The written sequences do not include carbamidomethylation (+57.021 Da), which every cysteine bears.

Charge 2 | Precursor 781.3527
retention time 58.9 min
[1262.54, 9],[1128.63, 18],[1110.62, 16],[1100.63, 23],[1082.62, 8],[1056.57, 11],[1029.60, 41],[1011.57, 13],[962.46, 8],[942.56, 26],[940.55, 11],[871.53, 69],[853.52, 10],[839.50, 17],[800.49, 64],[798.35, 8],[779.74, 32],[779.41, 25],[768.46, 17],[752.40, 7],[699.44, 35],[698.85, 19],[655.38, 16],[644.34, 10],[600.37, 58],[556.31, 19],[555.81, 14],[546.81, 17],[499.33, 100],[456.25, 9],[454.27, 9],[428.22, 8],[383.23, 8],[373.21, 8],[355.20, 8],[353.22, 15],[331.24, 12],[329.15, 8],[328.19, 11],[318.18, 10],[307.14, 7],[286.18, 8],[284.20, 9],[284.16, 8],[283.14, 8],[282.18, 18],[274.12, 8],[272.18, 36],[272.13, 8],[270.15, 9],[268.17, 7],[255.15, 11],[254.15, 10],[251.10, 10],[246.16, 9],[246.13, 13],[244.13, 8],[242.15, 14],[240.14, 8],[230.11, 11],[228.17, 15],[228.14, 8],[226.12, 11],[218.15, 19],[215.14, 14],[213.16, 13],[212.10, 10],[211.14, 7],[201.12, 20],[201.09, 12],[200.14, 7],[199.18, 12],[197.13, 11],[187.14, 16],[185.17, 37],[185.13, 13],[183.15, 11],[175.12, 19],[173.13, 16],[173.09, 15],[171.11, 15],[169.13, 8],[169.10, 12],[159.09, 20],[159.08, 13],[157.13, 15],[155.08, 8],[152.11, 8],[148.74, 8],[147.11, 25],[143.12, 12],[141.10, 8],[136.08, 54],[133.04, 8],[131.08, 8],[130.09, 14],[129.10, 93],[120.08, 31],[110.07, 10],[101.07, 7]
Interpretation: WIETSFGFDTACK
ID confidence: 90%
Close rivals: none
Mods: only the fixed ones; Monoisotopic mass: 1560.6919 Da; Error: -0.7 ppm; Intensity explained: 15%; Order not fixed by the main ion series: W1-I2, E3-F6, G7-A11
Interpreted peaks: 120.08 imm F, 129.10 y1-H2O, 130.09 y1-NH3, 133.04 imm C(cam), 147.11 y1, 159.09 imm W, 272.18 a2, 307.14 y2, 798.35 y7, 1262.54 y11
Probably mixed in: VKVGDGVIATSTLASAATVTPALAK (3+), giving 218.15 y2, 228.17 b2, 331.24 y3, 499.33 y5, 556.31 b6, 600.37 y6, 655.38 b7, 699.44 y7, 768.46 b8, 800.49 y8, 839.50 b9, 871.53 y9, 940.55 b10, 942.56 y10, 1029.60 y11, 1100.63 y12, 1128.63 b12

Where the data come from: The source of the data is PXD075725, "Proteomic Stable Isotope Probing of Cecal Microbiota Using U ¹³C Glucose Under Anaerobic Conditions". Proteomic stable isotope probing was used to identify active members of mouse cecal microbiota that assimilate carbon from glucose. Cecal microbiota were incubated anaerobically in deoxygenated M9 medium with 100% U-13C glucose, and proteins were analysed by metaproteomics to measure 13C incorporation. Recorded for this sample: organism: mouse cecal microbiota; treatment: 100% U-13C glucose labelling; medium: deoxygenated M9 medium with 0.3 g/L sodium thioglycolate; setting: anaerobic incubation. enzyme=trypsin. Acquisition details: instrument Orbitrap Fusion Lumos, fragmentation HCD.